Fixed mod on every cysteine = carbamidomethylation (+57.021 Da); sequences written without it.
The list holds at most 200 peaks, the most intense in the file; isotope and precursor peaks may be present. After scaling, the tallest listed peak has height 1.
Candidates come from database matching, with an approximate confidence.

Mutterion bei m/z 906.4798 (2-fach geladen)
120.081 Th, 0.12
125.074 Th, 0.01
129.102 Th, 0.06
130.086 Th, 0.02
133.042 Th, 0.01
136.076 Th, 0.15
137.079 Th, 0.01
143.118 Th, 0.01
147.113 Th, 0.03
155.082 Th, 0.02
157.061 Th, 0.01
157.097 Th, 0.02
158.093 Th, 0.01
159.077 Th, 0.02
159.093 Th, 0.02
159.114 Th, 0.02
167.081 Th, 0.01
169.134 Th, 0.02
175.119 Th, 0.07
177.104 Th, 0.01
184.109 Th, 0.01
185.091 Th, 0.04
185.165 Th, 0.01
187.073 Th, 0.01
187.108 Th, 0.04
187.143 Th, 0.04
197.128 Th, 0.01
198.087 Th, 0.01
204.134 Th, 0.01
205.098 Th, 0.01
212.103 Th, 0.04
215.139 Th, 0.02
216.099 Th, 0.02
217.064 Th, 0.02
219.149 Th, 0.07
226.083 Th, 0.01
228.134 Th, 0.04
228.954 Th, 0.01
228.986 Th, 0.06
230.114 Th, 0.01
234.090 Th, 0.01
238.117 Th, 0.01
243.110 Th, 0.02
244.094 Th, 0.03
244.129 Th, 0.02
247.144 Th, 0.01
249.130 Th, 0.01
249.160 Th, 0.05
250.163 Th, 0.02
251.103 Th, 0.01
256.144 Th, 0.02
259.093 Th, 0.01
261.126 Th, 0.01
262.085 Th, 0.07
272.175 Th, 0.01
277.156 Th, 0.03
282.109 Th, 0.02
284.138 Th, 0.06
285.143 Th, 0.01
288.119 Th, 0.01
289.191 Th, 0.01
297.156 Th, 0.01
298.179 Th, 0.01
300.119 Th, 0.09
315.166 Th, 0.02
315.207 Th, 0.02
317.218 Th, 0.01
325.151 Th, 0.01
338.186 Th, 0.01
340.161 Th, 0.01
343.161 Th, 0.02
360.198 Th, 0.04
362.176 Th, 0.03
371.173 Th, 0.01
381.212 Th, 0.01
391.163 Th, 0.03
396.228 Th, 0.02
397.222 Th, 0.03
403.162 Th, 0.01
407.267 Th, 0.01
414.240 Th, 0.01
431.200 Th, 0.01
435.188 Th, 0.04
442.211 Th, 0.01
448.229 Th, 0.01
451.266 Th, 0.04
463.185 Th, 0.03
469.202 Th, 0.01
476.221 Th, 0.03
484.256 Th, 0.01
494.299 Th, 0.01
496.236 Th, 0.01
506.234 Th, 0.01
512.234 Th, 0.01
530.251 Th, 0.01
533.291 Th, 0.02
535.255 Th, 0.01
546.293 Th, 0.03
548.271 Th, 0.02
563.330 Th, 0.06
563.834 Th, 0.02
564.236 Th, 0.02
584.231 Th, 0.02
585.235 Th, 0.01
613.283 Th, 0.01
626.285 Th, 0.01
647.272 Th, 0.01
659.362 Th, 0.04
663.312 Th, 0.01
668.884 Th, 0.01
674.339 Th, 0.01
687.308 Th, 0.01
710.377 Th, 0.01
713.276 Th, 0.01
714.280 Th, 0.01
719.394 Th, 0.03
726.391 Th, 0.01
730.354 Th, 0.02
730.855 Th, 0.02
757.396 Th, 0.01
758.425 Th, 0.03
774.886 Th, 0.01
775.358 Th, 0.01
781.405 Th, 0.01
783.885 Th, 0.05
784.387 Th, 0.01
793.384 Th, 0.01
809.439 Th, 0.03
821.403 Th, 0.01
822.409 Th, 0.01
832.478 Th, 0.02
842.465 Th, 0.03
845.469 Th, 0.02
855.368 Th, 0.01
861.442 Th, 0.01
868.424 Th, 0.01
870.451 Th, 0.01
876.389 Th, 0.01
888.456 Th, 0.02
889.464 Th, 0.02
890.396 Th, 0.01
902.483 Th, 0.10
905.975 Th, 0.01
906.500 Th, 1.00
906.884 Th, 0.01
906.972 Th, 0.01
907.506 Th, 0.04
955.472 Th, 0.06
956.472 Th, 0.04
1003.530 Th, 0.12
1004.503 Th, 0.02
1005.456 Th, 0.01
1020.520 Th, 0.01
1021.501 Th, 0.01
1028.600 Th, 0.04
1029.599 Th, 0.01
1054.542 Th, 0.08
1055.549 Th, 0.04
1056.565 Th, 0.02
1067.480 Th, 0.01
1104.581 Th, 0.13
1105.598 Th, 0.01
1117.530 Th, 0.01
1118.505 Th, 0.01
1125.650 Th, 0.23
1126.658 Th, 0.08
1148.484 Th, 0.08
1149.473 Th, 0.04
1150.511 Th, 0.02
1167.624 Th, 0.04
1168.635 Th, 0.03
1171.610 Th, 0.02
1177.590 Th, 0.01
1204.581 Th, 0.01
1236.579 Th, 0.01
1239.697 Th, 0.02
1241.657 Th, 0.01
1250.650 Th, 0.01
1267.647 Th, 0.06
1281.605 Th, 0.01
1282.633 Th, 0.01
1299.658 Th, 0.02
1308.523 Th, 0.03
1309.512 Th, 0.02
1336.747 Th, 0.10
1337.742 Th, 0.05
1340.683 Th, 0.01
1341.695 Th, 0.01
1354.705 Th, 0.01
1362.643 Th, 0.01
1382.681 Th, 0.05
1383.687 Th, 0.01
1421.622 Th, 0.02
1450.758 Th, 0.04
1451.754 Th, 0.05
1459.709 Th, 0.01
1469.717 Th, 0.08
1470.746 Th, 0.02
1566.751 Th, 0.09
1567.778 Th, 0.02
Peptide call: TLM[Oxidation]NPNPPIISVSDGLK 99%
Mods: oxidation on M3
Elemental formula: C79H134N20O26S
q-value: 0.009
Neutral mass: 1810.945 Da
Interpreted peaks:
y11+: 1125.650
y13+: 1336.747
y11+ 13C: 1126.658
y1-H2O+: 129.102
y11++: 563.330
y13+ 13C: 1337.742
y10+: 1028.600
a2+: 187.143
y1+: 147.113
b3+: 362.176
b4+: 476.221
b2+: 215.139
y12+: 1239.697
y1-NH3+: 130.086
y11++ 13C: 563.834
b2-H2O+: 197.128
y3+: 317.218
b3-CH4SO+: 298.179
y10+ 13C: 1029.599
b6+: 687.308
y13++: 668.884
b11-NH3+: 1177.590
Probable second peptide in the scan: VSSSPWIVSSATLDYAK [z=2] - b2+ 187.108, y3+ 381.212, y6+ 710.377, y7+ 781.405, y9+ 955.472, y10+ 1054.542, y11+ 1167.624, y13+ 1450.758

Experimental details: Recorded for this sample: organism: Metallosphaera javensis; material: whole cells; treatment: none (host monoculture). Peptides were produced with trypsin as the protease. The fragmentation method was HCD, and the measurements were made on Orbitrap Exploris 480.